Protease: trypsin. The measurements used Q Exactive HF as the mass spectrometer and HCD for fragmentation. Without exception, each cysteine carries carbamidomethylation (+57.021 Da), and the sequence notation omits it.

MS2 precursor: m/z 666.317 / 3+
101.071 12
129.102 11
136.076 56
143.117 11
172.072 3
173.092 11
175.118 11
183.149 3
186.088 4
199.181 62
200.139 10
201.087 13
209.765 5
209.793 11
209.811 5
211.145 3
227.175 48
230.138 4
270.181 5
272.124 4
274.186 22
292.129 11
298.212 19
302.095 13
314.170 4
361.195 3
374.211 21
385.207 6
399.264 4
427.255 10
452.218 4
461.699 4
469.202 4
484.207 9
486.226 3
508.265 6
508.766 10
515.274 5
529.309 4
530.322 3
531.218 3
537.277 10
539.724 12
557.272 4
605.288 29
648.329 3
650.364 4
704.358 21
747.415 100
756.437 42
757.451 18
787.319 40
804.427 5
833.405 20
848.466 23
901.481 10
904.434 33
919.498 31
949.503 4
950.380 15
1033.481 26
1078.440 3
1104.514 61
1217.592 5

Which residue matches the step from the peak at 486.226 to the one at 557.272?
gap=71.046; residue=alanine (A); residue mass=71.037

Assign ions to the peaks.
y1 175.118
y4 537.277
y5 650.364
y6 747.415
y6++ 374.211
y7 848.466
y8 919.498
b2 172.072
b5 486.226
b6 557.272
b8 787.319
b9 950.380
b10 1078.440
b10++ 539.724
y8-H2O 901.481
y9-H2O++ 515.274
y16-H2O++ 904.434
b5-NH3 469.202
b10-NH3++ 531.218
imm. Q 101.071
imm. Y 136.076

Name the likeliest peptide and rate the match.
  NGDKAADDYQATPLNFTR, 99%
Apparently also in the isolation window: ILAEAEVSEDVR (2+, m/z 665.84): b2 227.175, y2 274.186, b3 298.212, b4 427.255, y5 605.288, y6 704.358, y9 1033.481, y10 1104.514, y11 1217.592